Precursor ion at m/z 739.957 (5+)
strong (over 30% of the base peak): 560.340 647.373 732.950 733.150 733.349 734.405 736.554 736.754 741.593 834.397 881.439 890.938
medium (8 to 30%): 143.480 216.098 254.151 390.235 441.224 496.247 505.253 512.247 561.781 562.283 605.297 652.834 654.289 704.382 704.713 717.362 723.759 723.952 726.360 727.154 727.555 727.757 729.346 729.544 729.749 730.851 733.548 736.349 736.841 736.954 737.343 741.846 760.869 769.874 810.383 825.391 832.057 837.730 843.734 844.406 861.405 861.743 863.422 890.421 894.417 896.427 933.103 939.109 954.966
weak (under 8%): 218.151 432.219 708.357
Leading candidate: GTIANDKGEHVSIESEIQSC[Carbamidomethyl]K[Carbamidomethyl]STASQM[Oxidation]SSGITAAK (35%)
Neutral mass: 3694.749 Da
Peak assignments: 218.151 [y2 +AK], 390.235 [y4 +TA], 560.340 [y6 +GI], 647.373 [y7 +S], 734.405 [y8 +S], 881.439 [y9 +M[Oxidation]], 441.224 [y9++], 505.253 [y10++ +Q], 894.417 [y17++], 512.247 [b10++], 561.781 [b11++ +V], 605.297 [b12++ +S], 726.360 [b14++ +IE], 769.874 [b15++ +S], 834.397 [b16++ +E], 890.938 [b17++ +I], 954.966 [b18++ +Q], 843.734 [b23+++], 896.427 [b25+++ +AS], 939.109 [b26+++ +Q], 863.422 [y9-H2O], 432.219 [y9-H2O++], 496.247 [y10-H2O++], 254.151 [b3-H2O], 652.834 [b13-H2O++], 760.869 [b15-H2O++], 825.391 [b16-H2O++], 727.154 [parent-CH4SO^5], 736.349 [parent-H2O^5], 736.554 [parent-NH3^5], 216.098 [int(QS)], 562.283 [b11++ 13C], 736.754 [parent-NH3^5 13C], 736.954 [parent-NH3^5 13C2]

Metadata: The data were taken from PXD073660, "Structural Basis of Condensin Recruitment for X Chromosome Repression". Sample origin: Caenorhabditis elegans. Recorded for this sample: treatment: BS3 cross-linking; dose: 0.5 mM BS3; extract: in-gel trypsin digest of cross-linked bands. The proteins underwent trypsin digestion. The experiment used Orbitrap Ascend as its mass spectrometer.